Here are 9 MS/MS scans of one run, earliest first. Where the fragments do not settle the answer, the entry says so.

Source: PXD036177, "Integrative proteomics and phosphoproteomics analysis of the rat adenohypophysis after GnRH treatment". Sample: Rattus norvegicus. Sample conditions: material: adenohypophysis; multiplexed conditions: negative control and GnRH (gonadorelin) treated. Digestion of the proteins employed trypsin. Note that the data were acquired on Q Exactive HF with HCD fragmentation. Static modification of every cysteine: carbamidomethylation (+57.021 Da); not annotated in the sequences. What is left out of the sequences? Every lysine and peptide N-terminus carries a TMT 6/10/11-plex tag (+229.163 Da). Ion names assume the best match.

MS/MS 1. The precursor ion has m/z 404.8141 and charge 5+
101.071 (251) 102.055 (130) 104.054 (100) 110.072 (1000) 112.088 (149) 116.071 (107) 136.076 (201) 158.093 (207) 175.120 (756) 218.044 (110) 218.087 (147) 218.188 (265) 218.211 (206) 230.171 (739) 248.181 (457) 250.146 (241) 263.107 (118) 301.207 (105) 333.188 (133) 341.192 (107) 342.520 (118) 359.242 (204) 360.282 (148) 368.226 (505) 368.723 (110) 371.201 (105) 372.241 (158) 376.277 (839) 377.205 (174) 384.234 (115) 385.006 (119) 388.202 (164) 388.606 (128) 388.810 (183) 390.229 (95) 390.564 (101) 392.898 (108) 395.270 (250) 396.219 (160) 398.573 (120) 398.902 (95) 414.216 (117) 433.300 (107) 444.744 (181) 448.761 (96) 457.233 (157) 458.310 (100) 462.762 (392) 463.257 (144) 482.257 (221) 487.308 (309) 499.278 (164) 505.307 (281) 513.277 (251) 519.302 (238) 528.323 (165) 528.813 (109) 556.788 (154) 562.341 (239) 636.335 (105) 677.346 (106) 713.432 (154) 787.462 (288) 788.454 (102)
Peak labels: {"y1": 376.28, "b4++": 388.20, "b5++": 444.74, "b6++": 513.28, "b6+++": 342.52, "b7++": 556.79, "b8+++": 414.22, "b9+++": 457.23, "y2-NH3": 487.31, "Imm-Q": 101.07, "Imm-E": 102.06, "Imm-M": 104.05, "Imm-H": 110.07, "Imm-R-NH3": 112.09, "cleaved tag": 230.17}
Candidates, best first:
* RMEELHSQEM(+15.99)QK: 98%

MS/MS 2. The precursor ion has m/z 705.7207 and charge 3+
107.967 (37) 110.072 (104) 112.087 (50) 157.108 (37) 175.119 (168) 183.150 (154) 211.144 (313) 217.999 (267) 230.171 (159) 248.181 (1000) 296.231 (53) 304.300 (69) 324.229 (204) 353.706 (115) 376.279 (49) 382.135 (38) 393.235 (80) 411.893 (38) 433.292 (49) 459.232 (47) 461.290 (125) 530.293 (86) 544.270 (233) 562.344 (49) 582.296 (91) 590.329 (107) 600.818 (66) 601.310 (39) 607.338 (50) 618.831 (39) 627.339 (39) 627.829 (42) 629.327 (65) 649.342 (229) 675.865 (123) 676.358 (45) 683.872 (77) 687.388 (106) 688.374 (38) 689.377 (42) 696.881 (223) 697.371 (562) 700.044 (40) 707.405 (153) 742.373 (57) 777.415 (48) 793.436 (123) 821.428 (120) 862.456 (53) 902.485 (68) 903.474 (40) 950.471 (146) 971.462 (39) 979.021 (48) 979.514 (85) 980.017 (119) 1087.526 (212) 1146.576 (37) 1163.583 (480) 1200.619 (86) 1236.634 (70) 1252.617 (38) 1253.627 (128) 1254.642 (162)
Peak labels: {"y1": 376.28, "y3": 562.34, "y6": 902.49, "y8++": 687.39, "y10++": 793.44, "b1": 393.24, "b2": 530.29, "b3": 627.34, "b4": 742.37, "b6++": 607.34, "b9++": 777.42, "p-NH3+++": 700.04, "Imm-H": 110.07, "cleaved tag": 230.17}
Candidates, best first:
* YHPDKNPNEGEK: 90%

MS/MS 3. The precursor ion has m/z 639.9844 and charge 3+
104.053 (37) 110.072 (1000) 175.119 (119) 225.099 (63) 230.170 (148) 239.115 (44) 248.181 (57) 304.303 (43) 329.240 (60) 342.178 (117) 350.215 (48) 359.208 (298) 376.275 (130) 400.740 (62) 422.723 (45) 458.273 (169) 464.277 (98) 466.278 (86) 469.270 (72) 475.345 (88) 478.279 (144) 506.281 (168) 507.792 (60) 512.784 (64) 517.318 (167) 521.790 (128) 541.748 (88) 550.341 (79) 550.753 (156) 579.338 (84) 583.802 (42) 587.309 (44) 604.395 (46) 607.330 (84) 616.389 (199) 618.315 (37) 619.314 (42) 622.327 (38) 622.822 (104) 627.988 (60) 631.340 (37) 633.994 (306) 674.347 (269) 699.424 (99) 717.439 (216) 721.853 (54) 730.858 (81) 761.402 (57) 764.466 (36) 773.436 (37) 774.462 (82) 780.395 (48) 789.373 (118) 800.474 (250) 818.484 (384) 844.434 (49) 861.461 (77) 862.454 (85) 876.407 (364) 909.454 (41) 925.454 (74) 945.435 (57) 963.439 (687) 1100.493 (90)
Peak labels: {"y1": 175.12, "y4": 466.28, "y8": 925.45, "b6": 761.40, "b7": 862.45, "y8-CH4SO": 861.46, "b7-H2O": 844.43, "Imm-M": 104.05, "cleaved tag": 230.17}
Candidates, best first:
* AGTSSQTMPTNM(+15.99)PPPR: 60%
* AGTSSQTM(+15.99)PTNMPPPR: 30%
Probable second peptide in the scan: VSTVTTHSSDSEVPSR (3+, m/z 640.00): y4 458.27, b3 517.32, b4 616.39, y6 674.35, b5 717.44, y7 789.37, b6 818.48, y8 876.41, y9 963.44, y10 1100.49

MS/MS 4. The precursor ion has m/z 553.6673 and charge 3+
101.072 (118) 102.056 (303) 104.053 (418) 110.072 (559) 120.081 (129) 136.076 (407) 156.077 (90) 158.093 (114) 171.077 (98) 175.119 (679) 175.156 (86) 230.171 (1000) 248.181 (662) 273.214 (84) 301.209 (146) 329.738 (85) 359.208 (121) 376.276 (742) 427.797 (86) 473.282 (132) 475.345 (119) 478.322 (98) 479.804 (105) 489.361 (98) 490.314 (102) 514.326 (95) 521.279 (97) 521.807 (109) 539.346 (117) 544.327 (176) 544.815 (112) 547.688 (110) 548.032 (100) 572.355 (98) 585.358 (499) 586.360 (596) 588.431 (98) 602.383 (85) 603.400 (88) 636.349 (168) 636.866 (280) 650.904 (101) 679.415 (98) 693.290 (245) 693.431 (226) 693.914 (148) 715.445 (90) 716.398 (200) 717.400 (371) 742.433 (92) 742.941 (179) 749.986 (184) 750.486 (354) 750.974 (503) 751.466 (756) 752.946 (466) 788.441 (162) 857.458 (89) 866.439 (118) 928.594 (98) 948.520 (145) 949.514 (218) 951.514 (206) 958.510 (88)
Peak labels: {"y1": 175.12, "y5": 572.36, "y9++": 650.90, "b1": 359.21, "b4++": 479.80, "b5++": 544.33, "b7++": 636.87, "b9++": 742.94, "y1-NH3": 158.09, "Imm-Q": 101.07, "Imm-E": 102.06, "cleaved tag": 230.17}
Candidates, best first:
* ELKEEQGLVR: 90%

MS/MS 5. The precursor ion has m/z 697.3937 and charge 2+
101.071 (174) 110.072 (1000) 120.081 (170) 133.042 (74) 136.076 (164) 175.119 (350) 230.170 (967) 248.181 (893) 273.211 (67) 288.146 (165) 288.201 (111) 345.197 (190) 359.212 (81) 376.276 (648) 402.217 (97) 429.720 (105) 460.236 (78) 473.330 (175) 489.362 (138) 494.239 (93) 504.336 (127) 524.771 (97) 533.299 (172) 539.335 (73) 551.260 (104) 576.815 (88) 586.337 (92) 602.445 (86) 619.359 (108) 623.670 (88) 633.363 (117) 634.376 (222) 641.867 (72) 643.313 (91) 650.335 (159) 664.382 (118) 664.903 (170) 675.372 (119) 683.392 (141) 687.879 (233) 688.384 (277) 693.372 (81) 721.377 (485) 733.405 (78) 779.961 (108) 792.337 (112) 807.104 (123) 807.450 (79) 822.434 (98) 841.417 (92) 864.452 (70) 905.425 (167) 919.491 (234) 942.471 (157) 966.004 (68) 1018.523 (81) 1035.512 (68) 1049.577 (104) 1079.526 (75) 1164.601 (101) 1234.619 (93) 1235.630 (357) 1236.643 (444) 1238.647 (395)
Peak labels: {"y1": 376.28, "y2": 489.36, "y3": 602.45, "y7": 1049.58, "b1": 345.20, "b2": 402.22, "b5": 792.34, "b6": 905.43, "b7": 1018.52, "p-H2O++": 688.38, "Imm-C(cam)": 133.04, "cleaved tag": 230.17}
Candidates, best first:
* DGTCELLK: 99%

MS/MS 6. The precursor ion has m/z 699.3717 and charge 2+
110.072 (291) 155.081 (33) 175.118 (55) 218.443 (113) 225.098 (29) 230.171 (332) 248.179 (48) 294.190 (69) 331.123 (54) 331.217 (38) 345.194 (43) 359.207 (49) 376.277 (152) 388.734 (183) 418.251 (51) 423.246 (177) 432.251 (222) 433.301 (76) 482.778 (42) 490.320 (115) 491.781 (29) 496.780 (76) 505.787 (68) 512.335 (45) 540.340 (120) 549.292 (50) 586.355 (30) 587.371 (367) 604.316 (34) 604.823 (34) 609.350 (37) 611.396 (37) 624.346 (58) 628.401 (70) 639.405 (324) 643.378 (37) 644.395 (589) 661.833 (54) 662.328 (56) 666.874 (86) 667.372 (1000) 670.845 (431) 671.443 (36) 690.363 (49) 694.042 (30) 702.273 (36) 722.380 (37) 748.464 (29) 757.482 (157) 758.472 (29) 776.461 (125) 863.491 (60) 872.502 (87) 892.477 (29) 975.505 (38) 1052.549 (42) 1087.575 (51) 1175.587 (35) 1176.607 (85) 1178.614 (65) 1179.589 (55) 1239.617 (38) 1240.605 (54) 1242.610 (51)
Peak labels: {"y1": 376.28, "y3": 722.38, "y5": 892.48, "b1": 359.21, "a1": 331.22, "p-CH4SO++": 667.37, "p-H2O++": 690.36, "cleaved tag": 230.17}
Candidates, best first:
* EM(+15.99)GLCWK: 90%

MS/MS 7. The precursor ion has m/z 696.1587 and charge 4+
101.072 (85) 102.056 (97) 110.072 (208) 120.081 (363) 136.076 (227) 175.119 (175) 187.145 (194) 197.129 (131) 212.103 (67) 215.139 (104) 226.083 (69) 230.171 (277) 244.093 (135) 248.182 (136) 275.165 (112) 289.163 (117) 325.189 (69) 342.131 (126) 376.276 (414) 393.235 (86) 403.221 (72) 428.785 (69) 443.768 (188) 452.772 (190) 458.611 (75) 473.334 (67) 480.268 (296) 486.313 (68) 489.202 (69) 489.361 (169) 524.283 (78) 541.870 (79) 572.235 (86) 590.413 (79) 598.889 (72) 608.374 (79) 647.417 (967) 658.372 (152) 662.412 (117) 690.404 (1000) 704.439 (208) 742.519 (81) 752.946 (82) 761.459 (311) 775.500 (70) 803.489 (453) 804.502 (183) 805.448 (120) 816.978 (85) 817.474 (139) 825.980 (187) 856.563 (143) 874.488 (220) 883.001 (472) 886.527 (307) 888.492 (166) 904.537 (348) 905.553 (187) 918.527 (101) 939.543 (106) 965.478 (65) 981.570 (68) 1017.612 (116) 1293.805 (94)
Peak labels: {"y1": 175.12, "y4": 742.52, "y5": 856.56, "y5++": 428.79, "y7++": 541.87, "y8++": 598.89, "y9++": 647.42, "y10++": 704.44, "y11++": 761.46, "y12++": 825.98, "y13++": 883.00, "y14++": 939.54, "b1": 393.24, "b2": 480.27, "b4": 690.40, "b5": 803.49, "b6": 904.54, "b7": 1017.61, "y11-NH3++": 752.95, "y12-H2O++": 816.98, "y12-NH3++": 817.47, "y13-NH3++": 874.49, "b6-H2O": 886.53, "a4": 662.41, "IT-CO internal": 187.15, "IT-H2O internal": 197.13, "NP internal": 212.10, "IT internal": 215.14, "NE-H2O internal": 226.08, "NE internal": 244.09, "PNL internal": 325.19, "Imm-E": 102.06, "Imm-Y": 136.08, "cleaved tag": 230.17}
Candidates, best first:
* YSPLITINENNPNLINPIKR: 99%

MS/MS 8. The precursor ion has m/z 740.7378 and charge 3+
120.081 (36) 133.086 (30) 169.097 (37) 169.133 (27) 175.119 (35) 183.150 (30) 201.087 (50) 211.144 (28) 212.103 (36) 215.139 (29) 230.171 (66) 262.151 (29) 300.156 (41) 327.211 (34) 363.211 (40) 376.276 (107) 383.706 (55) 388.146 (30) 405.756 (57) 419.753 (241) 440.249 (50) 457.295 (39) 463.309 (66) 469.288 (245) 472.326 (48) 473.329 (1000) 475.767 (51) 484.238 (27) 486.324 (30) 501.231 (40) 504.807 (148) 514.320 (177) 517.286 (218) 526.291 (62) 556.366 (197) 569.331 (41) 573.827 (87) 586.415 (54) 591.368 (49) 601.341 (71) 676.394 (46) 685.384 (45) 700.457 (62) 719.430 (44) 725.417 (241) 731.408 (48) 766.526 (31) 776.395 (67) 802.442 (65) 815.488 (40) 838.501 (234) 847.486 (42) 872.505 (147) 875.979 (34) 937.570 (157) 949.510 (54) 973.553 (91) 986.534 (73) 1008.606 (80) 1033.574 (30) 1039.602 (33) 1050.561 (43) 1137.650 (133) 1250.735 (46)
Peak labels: {"y1": 175.12, "y2": 262.15, "y6": 731.41, "y7": 802.44, "y8": 949.51, "y9": 1050.56, "b2": 457.30, "b3": 556.37, "b8": 1039.60, "Imm-F": 120.08, "cleaved tag": 230.17}
Candidates, best first:
* NLVPLASDMTFAQEVISR: 90%

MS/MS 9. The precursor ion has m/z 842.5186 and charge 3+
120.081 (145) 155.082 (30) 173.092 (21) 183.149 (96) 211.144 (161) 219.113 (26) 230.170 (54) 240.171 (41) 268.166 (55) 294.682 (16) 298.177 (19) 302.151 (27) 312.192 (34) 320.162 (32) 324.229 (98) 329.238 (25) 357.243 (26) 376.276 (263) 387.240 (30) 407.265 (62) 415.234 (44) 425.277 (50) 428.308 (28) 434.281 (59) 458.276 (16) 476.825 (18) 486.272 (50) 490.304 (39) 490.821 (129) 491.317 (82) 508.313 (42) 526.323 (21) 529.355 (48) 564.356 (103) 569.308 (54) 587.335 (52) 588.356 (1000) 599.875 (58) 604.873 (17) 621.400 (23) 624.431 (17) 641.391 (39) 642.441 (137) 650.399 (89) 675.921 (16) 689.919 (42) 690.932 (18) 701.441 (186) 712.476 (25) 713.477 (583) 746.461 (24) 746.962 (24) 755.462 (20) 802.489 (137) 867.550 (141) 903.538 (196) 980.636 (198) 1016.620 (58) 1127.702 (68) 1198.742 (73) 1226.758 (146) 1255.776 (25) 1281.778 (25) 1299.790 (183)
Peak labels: {"y1": 376.28, "y3": 588.36, "y3++": 294.68, "y4": 701.44, "y5": 802.49, "y6": 903.54, "y7": 1016.62, "y9": 1226.76, "b1": 329.24, "b2": 428.31, "b3": 529.36, "b4": 642.44, "b5": 713.48, "b7": 867.55, "b8": 980.64, "b9": 1127.70, "b10": 1198.74, "b11": 1299.79, "y9-H2O++": 604.87, "b4-H2O": 624.43, "b11-H2O": 1281.78, "PG internal": 155.08, "AT internal": 173.09, "PL-CO internal": 183.15, "PL internal": 211.14, "FA internal": 219.11, "PGL internal": 268.17, "FAT-H2O internal": 302.15, "TPL internal": 312.19, "FAT internal": 320.16, "PLL internal": 324.23, "PGLF internal": 415.23, "TPLL internal": 425.28, "PGLFA internal": 486.27, "PLLTT internal": 526.32, "Imm-F": 120.08, "cleaved tag": 230.17}
Candidates, best first:
* VVTIAPGLFATPLLTTLPDK: 99%